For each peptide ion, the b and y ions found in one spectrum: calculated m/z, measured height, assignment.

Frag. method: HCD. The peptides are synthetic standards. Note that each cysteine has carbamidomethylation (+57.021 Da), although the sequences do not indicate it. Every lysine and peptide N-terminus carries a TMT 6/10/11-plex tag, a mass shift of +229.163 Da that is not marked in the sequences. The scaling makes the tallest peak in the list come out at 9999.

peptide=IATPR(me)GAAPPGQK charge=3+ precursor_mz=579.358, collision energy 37
[
378.234 : 9999 <y5^2+>
755.461 : 6000 <y5>
658.409 : 5400 <y4>
697.409 : 3899 <y12^2+>
515.339 : 3501 <b3>
329.708 : 2099 <y4^2+>
376.276 : 1999 <y1>
343.254 : 1899 <b1>
561.356 : 1899 <y3>
491.306 : 1800 <b8^2+>
414.291 : 1100 <b2>
981.604 : 1100 <b8>
680.899 : 1000 <b12^2+>
954.557 : 1000 <y8>
391.758 : 900 <b5^2+>
539.832 : 800 <b9^2+>
611.367 : 800 <y10^2+>
826.498 : 800 <y6>
455.787 : 600 <b7^2+>
504.334 : 600 <y2>
616.869 : 500 <b11^2+>
661.891 : 400 <y11^2+>
897.536 : 300 <y7>
612.392 : 200 <b4>
]

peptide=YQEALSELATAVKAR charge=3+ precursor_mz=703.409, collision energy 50
[
650.335 : 9999 <b3>
721.372 : 6899 <b4>
521.292 : 5497 <b2>
393.234 : 4799 <b1>
175.119 : 3601 <y1>
834.456 : 2300 <b5>
921.488 : 1300 <b6>
945.604 : 1000 <y7>
1050.531 : 900 <b7>
246.156 : 700 <y2>
874.567 : 700 <y6>
773.519 : 600 <y5>
603.414 : 500 <y3>
1058.688 : 500 <y8>
702.482 : 400 <y4>
1274.763 : 400 <y10>
387.263 : 300 <y5^2+>
473.306 : 200 <y7^2+>
1163.615 : 200 <b8>
1187.731 : 200 <y9>
437.787 : 100 <y6^2+>
529.848 : 100 <y8^2+>
1387.847 : 100 <y11>
1458.884 : 100 <y12>
]

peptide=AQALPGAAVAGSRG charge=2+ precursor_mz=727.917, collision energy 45
[
429.266 : 9999 <b2>
500.303 : 7900 <b3>
301.207 : 5497 <b1>
613.387 : 5000 <b4>
842.448 : 3501 <y10>
767.461 : 1100 <b6>
838.498 : 900 <b7>
909.536 : 800 <b8>
955.532 : 800 <y11>
376.194 : 700 <y4>
447.231 : 700 <y5>
1026.569 : 700 <y12>
1154.628 : 500 <y13>
232.140 : 400 <y2>
319.172 : 400 <y3>
546.299 : 400 <y6>
617.337 : 400 <y7>
745.395 : 400 <y9>
688.374 : 300 <y8>
]

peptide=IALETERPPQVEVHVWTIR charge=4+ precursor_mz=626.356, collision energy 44
[
575.330 : 9999 <y4>
175.119 : 8778 <y1>
796.946 : 8778 <b12^2+>
674.398 : 8290 <y5>
414.291 : 7558 <b2>
343.254 : 6586 <b1>
682.890 : 5122 <b10^2+>
527.375 : 4633 <b3>
521.808 : 3901 <b7^2+>
656.418 : 3901 <b4>
811.457 : 3171 <y6>
732.425 : 2439 <b11^2+>
389.251 : 1950 <y3>
910.526 : 1463 <y7>
288.203 : 1219 <y2>
406.232 : 1219 <y6^2+>
757.466 : 1219 <b5>
886.508 : 1219 <b6>
1039.568 : 975 <y8>
1138.637 : 975 <y9>
682.378 : 732 <y11^2+>
846.480 : 732 <b13^2+>
1042.609 : 732 <b7>
1080.582 : 488 <y18^2+>
1363.748 : 488 <y11>
1592.885 : 488 <b12>
]

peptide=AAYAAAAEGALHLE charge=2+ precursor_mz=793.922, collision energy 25
[
663.854 : 9999 <b12^2+>
720.396 : 7900 <b13^2+>
398.203 : 3000 <y3>
1189.641 : 2099 <b11>
1076.557 : 1100 <b10>
511.287 : 700 <y4>
639.346 : 600 <y6>
948.499 : 600 <b8>
748.419 : 500 <b6>
819.456 : 500 <b7>
677.382 : 400 <b5>
301.207 : 300 <b1>
535.308 : 300 <b3>
606.345 : 300 <b4>
372.244 : 200 <b2>
582.325 : 200 <y5>
768.389 : 200 <y7>
839.426 : 200 <y8>
1005.520 : 200 <b9>
1052.537 : 200 <y11>
261.145 : 100 <y2>
910.463 : 100 <y9>
981.500 : 100 <y10>
1215.600 : 100 <y12>
]

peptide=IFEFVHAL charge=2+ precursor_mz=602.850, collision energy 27
[
501.784 : 9999 <b6^2+>
865.502 : 6401 <b5>
537.303 : 6298 <b7^2+>
340.198 : 2600 <y3>
766.434 : 1999 <b4>
619.365 : 800 <b3>
343.254 : 500 <b1>
203.139 : 300 <y2>
439.266 : 200 <y4>
490.323 : 200 <b2>
586.335 : 200 <y5>
1002.561 : 100 <b6>
]

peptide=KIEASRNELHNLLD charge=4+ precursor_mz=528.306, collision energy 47
[
462.942 : 9999 <b8^3+>
693.909 : 3000 <b8^2+>
500.636 : 1899 <b9^3+>
419.927 : 1400 <b7^3+>
415.281 : 1300 <b3^2+>
294.218 : 1000 <b1^2+>
750.451 : 900 <b9^2+>
381.913 : 800 <b6^3+>
546.323 : 800 <b10^3+>
584.337 : 600 <b11^3+>
350.760 : 500 <b2^2+>
450.800 : 500 <b4^2+>
494.316 : 500 <b5^2+>
629.388 : 500 <b7^2+>
134.045 : 400 <y1>
247.129 : 400 <y2>
587.428 : 400 <b1>
572.366 : 300 <b6^2+>
829.555 : 200 <b3>
]

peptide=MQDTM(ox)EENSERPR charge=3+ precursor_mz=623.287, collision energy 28
[
632.783 : 9999 <y10^2+>
604.296 : 6249 <b3>
214.640 : 5000 <y3^2+>
444.220 : 3750 <y7^2+>
379.699 : 2500 <y6^2+>
272.172 : 1250 <y2>
798.845 : 1250 <b11^2+>
]

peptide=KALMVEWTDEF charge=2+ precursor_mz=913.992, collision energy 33
[
565.854 : 9999 <b6^2+>
766.931 : 5000 <b9^2+>
501.333 : 3200 <b5^2+>
658.894 : 2600 <b7^2+>
831.452 : 1600 <b10^2+>
1130.701 : 1600 <b6>
709.418 : 1400 <b8^2+>
902.590 : 1000 <b4>
1001.658 : 900 <b5>
587.428 : 800 <b1>
771.549 : 700 <b3>
166.086 : 400 <y1>
295.129 : 300 <y2>
410.156 : 200 <y3>
511.203 : 200 <y4>
697.283 : 200 <y5>
1316.780 : 200 <b7>
]

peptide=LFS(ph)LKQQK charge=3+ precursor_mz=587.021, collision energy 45
[
343.254 : 9999 <b1>
376.276 : 7099 <y1>
504.334 : 4199 <y2>
632.393 : 3100 <y3>
490.323 : 3000 <b2>
551.871 : 1800 <y5^2+>
495.329 : 1400 <y4^2+>
989.651 : 300 <y4>
]

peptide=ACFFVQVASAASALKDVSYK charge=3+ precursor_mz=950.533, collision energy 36
[
755.375 : 9999 <b4>
982.502 : 9599 <b6>
854.443 : 8798 <b5>
1063.079 : 8700 <b16^2+>
725.440 : 7797 <y4>
885.014 : 5800 <y13^2+>
840.466 : 5698 <y5>
1081.570 : 5297 <b7>
608.306 : 5200 <b3>
626.371 : 5200 <y3>
376.276 : 5097 <y1>
998.578 : 4699 <y15^2+>
461.238 : 3899 <b2>
301.207 : 3798 <b1>
1048.112 : 3601 <y16^2+>
934.548 : 3501 <y14^2+>
1152.607 : 3501 <b8>
1197.724 : 3501 <y6>
734.942 : 3401 <y9^2+>
1005.566 : 3401 <b15^2+>
849.496 : 3300 <y12^2+>
770.461 : 3000 <y10^2+>
539.339 : 2700 <y2>
1121.646 : 2700 <y17^2+>
1112.614 : 2600 <b17^2+>
1468.878 : 2600 <y9>
691.426 : 2500 <y8^2+>
655.908 : 2300 <y7^2+>
599.366 : 2199 <y6^2+>
805.980 : 2099 <y11^2+>
1275.196 : 2099 <y19^2+>
1156.130 : 1899 <b18^2+>
1195.180 : 1800 <y18^2+>
1539.915 : 1800 <y10>
1239.639 : 1700 <b9>
1697.984 : 1200 <y12>
1769.021 : 1100 <y13>
1610.952 : 1000 <y11>
1237.661 : 900 <b19^2+>
1652.867 : 500 <b14>
1868.089 : 400 <y14>
1996.148 : 300 <y15>
]

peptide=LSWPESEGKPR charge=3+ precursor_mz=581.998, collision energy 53
[
430.286 : 9999 <b2>
343.254 : 7299 <b1>
272.172 : 3501 <y2>
175.119 : 3000 <y1>
616.366 : 1999 <b3>
686.451 : 1000 <y4>
343.729 : 900 <y4^2+>
1128.621 : 700 <y8>
902.526 : 600 <y6>
564.814 : 500 <y8^2+>
842.461 : 300 <b5>
451.766 : 200 <y6^2+>
815.494 : 200 <y5>
1031.568 : 200 <y7>
]

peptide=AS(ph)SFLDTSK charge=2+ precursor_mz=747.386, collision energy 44
[
564.355 : 9999 <y3>
301.207 : 9501 <b1>
376.276 : 7499 <y1>
463.308 : 5297 <y2>
679.382 : 3300 <y4>
792.466 : 1899 <y5>
1026.567 : 900 <y7>
468.206 : 500 <b2>
939.535 : 500 <y6>
702.306 : 200 <b4>
]